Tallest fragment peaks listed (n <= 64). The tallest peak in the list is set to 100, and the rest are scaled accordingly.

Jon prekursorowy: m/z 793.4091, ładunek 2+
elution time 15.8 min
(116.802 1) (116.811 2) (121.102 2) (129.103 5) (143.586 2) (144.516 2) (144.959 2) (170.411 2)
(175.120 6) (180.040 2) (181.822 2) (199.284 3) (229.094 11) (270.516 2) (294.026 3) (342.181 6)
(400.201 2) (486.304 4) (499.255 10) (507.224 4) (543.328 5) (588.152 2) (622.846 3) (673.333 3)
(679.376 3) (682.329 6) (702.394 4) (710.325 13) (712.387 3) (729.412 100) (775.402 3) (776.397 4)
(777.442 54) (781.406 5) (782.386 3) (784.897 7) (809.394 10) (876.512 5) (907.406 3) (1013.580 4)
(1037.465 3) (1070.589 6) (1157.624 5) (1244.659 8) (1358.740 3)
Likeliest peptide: NNISSGHVPHGPLTR
P(correct): 90%
Close rivals: none close
Mods: none | Monoisotopic mass: 1584.8121 Da | Error: -5.3 ppm | Explained intensity: 45% | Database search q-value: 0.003 | Protein's organism: Homo sapiens | Observed mass: 1584.804 Da | Order not fixed by the main ion series: P9-H10, P12-T14
Matched peaks: 175.120 = y1+ | 486.304 = y4+ | 543.328 = y5+ | 777.442 = y7+ | 876.512 = y8+ | 1013.580 = y9+ | 1070.589 = y10+ | 1157.624 = y11+ | 1244.659 = y12+ | 679.376 = y13++ | 229.094 = b2+ | 342.181 = b3+ | 710.325 = b7+ | 809.394 = b8+ | 682.329 = a7+ | 784.897 = parent-NH3++

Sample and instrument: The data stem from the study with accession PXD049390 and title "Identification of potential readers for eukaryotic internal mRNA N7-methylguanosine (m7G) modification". Organism(s): Homo sapiens. Experimental condition: strain: HepG2; material: cell lysate; extract: biotinylated RNA probe streptavidin pull-down; fraction: gel band 05. Protease used: trypsin. For these measurements the instrument was Orbitrap Fusion Lumos.